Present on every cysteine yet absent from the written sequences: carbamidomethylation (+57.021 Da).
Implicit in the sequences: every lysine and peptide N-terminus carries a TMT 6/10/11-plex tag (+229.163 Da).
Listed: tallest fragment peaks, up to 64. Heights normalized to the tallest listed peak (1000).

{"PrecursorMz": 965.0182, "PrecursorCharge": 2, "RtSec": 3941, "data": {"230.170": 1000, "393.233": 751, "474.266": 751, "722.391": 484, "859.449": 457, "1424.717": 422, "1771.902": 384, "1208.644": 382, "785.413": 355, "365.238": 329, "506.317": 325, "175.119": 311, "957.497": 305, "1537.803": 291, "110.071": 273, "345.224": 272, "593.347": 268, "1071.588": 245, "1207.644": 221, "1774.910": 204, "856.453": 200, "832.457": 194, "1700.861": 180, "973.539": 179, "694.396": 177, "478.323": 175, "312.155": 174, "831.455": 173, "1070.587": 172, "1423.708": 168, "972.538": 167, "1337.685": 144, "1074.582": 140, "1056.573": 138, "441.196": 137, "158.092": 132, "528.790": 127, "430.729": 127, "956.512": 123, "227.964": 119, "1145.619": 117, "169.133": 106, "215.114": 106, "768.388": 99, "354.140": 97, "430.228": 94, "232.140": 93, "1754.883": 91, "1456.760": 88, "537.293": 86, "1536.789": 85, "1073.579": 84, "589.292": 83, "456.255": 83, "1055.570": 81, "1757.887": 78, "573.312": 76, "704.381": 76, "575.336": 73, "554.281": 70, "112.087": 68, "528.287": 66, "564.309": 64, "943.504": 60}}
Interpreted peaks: y1+ at 175.12 | y2+ at 232.14 | y3+ at 345.22 | y4+ at 474.27 | y5+ at 589.29 | y7+ at 785.41 | y8+ at 856.45 | y9+ at 957.50 | y10+ at 1070.59 | y11+ at 1207.64 | y13+ at 1423.71 | y14+ at 1536.79 | b1+ at 393.23 | b2+ at 506.32 | b3+ at 593.35 | b4+ at 722.39 | b5+ at 859.45 | b6+ at 972.54 | b7+ at 1073.58 | b7++ at 537.29 | y1-NH3+ at 158.09 | y2-NH3+ at 215.11 | y4-H2O+ at 456.26 | y7-NH3+ at 768.39 | b3-H2O+ at 575.34 | b4-H2O+ at 704.38 | b7-H2O+ at 1055.57 | b7-H2O++ at 528.29 | a1+ at 365.24 | a2+ at 478.32 | a4+ at 694.40 | a5+ at 831.46 | internal-PVD at 312.16 | internal-SEH at 354.14 | internal-PVDE at 441.20 | internal-PVDEL at 554.28 | immonium H at 110.07 | immonium R-NH3 at 112.09 | whole tag at 230.17 | b6+ M+1 at 973.54
Leading candidate: YISEHLTAPVDELGR [99%]
Mods: only the fixed ones
Formula: C83[13C]4H138N21[15N]O27
Monoisotopic mass: 1928.0206 Da
Mass error: +0.6 ppm
Intensity explained: 70%
Bonds covered: 13 of 14
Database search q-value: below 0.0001
From protein: T-complex protein 1 subunit alpha (CCT1, P12613)
Protein positions: 134-148
Stretches of unproven order: P9-V10

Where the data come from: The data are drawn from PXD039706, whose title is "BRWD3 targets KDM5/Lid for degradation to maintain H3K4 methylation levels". Organism: Drosophila melanogaster. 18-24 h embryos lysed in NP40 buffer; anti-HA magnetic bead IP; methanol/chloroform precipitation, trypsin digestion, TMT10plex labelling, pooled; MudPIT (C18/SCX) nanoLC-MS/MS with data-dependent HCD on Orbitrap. Sample conditions: material: embryos; time: 18-24 h after egg laying; extract: anti-HA immunoprecipitation; mixed conditions: BRWD3-HA IP and Oregon-R control IP, 3 replicates each. Proteins were subjected to digestion with trypsin. The fragmentation method was HCD, and the measurements were made on Orbitrap Fusion.